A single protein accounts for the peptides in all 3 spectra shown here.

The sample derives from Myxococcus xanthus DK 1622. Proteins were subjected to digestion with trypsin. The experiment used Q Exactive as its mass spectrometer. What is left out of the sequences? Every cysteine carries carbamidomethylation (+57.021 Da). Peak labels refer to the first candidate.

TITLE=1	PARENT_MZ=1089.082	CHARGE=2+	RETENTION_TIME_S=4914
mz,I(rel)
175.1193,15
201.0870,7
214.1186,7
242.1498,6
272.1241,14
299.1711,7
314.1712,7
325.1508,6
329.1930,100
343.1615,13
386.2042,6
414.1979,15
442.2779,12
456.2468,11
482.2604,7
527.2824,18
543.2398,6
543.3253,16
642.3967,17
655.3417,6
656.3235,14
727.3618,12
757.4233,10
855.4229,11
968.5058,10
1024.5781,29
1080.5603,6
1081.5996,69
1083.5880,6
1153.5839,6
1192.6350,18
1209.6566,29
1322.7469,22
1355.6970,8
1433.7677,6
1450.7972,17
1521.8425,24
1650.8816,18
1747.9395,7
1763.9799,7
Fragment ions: 329.1930 [y3] | 1081.5996 [y11] | 1209.6566 [y12] | 1024.5781 [y10] | 1521.8425 [y15] | 1322.7469 [y13] | 1650.8816 [y16] | 527.2824 [b6] | 1192.6350 [y12-NH3] | 1450.7972 [y14] | 642.3967 [y6] | 543.3253 [y5] | 414.1979 [b5] | 175.1193 [y1] | 272.1241 [b3] | 656.3235 [b7] | 343.1615 [b4] | 727.3618 [b8] | 442.2779 [y4] | 855.4229 [b9] | 757.4233 [y7] | 968.5058 [b10] | 314.1712 [internal ALE] | 482.2604 [internal PGLDV] | 201.0870 [b2] | 1763.9799 [y17] | 299.1711 [internal LQG] | 214.1186 [internal AAA] | 1433.7677 [y14-NH3] | 386.2042 [a5] | 1153.5839 [b12] | 242.1498 [internal QL] | 325.1508 [b4-H2O] | 1080.5603 [precursor-NH3++]
Top candidate: AEAAALEAQLQGPGLDVTLPGR (0.99)

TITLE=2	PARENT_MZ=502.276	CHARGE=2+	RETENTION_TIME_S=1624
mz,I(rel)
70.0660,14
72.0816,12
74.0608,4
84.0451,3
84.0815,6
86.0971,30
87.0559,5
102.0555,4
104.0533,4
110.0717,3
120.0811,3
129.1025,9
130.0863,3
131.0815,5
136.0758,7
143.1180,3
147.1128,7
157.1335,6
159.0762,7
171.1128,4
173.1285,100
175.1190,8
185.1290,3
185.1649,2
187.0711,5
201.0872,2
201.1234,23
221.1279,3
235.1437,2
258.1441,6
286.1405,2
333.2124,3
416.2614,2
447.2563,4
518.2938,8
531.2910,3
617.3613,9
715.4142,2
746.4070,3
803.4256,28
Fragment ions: 173.1285 [a2] | 86.0971 [imm. L/I] | 803.4256 [y8] | 201.1234 [b2] | 72.0816 [imm. V] | 617.3613 [y6] | 129.1025 [y1-H2O] | 518.2938 [y5] | 147.1128 [y1] | 159.0762 [internal GE-CO] | 84.0815 [imm. K-NH3] | 258.1441 [b3] | 187.0711 [internal GE] | 87.0559 [imm. N] | 171.1128 [internal LG] | 102.0555 [imm. E] | 447.2563 [y4] | 333.2124 [y3] | 84.0451 [imm. E-H2O] | 130.0863 [y1-NH3] | 143.1180 [internal LG-CO] | 746.4070 [y7] | 286.1405 [internal GEV]
Top candidate: SLGEVANSVK (0.99)

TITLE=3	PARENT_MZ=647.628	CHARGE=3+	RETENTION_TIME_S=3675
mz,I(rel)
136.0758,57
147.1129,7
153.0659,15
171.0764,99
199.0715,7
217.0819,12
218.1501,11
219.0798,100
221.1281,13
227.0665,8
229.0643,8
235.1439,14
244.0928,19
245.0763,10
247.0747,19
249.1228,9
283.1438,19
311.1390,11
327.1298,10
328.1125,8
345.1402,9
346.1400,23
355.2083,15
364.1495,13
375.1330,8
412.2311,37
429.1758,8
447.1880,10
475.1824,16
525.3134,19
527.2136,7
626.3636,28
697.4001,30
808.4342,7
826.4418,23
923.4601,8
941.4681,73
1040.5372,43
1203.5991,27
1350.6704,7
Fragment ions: 219.0798 [a2] | 941.4681 [y9] | 136.0758 [imm. Y] | 1040.5372 [y10] | 412.2311 [y4] | 697.4001 [y7] | 626.3636 [y6] | 1203.5991 [y11] | 346.1400 [internal DTF-H2O] | 826.4418 [y8] | 247.0747 [b2] | 244.0928 [internal QD] | 283.1438 [internal FY-CO] | 525.3134 [y5] | 355.2083 [y3] | 221.1281 [internal TF-CO] | 364.1495 [internal DTF] | 217.0819 [internal DT] | 311.1390 [internal FY] | 218.1501 [y2] | 327.1298 [internal QDT-H2O] | 245.0763 [internal DE] | 345.1402 [internal QDT] | 249.1228 [internal TF] | 227.0665 [internal DE-H2O] | 229.0643 [b2-H2O] | 375.1330 [b3] | 923.4601 [y9-H2O] | 1350.6704 [y12] | 147.1129 [y1] | 808.4342 [y8-H2O] | 527.2136 [internal DTFY] | 199.0715 [internal DT-H2O]
Top candidate: DMQDTFYVDEATLGHAK (0.99)

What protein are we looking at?
Phenylalanine--tRNA ligase alpha subunit (pheS, Q1D6E0).

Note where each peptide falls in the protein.
SLGEVANSVK (56-65), AEAAALEAQLQGPGLDVTLPGR (79-100), DMQDTFYVDEATLGHAK (154-170).

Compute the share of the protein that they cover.
49 of 349 residues (14%).